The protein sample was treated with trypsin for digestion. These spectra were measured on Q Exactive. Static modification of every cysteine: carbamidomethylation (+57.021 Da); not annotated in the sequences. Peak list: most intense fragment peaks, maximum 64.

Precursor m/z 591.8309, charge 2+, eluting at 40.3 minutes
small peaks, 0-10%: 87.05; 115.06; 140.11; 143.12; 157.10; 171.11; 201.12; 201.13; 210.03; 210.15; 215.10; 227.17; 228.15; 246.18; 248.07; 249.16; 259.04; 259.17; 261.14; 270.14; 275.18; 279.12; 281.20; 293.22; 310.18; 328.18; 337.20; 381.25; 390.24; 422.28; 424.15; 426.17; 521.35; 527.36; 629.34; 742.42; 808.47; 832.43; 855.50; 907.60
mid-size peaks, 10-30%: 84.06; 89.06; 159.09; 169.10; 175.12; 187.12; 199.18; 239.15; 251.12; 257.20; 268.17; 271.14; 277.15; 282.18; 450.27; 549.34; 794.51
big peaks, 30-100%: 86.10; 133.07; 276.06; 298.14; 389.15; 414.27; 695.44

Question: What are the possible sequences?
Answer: DCLVPALPAVK - 0.99

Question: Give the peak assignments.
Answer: 86.10 immonium L/I, 143.12 int(AV-CO), 169.10 int(PA), 171.11 int(AV), 246.18 y2, 248.07 a2, 268.17 int(VPA), 276.06 b2, 282.18 int(PAL), 381.25 int(LVPA), 389.15 b3, 414.27 y4, 450.27 int(PALPA), 527.36 y5, 549.34 int(PALPAV), 695.44 y7, 794.51 y8, 907.60 y9

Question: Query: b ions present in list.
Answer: b2 and b3.

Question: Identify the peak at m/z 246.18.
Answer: The peak at m/z 246.18 is the ion y2, which here means the last 2 residues (VK), charge 1+.